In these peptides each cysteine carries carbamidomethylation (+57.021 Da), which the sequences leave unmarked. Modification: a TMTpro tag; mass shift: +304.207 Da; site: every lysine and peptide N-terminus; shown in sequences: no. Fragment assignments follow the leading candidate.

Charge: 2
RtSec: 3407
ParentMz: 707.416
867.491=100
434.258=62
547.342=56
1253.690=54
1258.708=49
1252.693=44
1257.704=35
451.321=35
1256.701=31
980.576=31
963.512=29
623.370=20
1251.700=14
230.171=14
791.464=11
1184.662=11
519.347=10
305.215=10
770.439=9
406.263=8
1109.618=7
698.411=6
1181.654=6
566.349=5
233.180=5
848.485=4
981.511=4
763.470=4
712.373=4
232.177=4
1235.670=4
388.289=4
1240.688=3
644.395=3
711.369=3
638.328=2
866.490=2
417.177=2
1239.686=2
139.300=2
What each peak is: 451.321 is y(1) +K, 566.349 is y(2) +D, 623.370 is y(3) +G, 770.439 is y(4) +F, 867.491 is y(5) +P, 980.576 is y(6) +L, 434.258 is b(1) +E, 547.342 is b(2) +L, 644.395 is b(3) +P, 791.464 is b(4) +F, 848.485 is b(5) +G, 963.512 is b(6) +D, 406.263 is a(1), 519.347 is a(2), 763.470 is a(4), 698.411 is precursor-H2O++, 417.177 is internal-PFGD, 305.215 is intact tag
Assignment: ELPFGDK
Chance of being right: 99%
Modified residues: only the fixed ones
Elemental formula: C53[13C]14H106N10[15N]4O18
Calculated mass: 1412.8161 Da
Explained intensity: 57%
Protein: Cold shock domain-containing protein E1 (Csde1, Q91W50)
Measured neutral mass: 1412.817 Da

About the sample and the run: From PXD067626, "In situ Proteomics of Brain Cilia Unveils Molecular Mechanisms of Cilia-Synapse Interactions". Sample source (organism): Mus musculus. The sample: extract: streptavidin-enriched biotinylated proteins; fraction: fraction 6. The enzyme used for digestion was trypsin. Precursor fragmentation: HCD.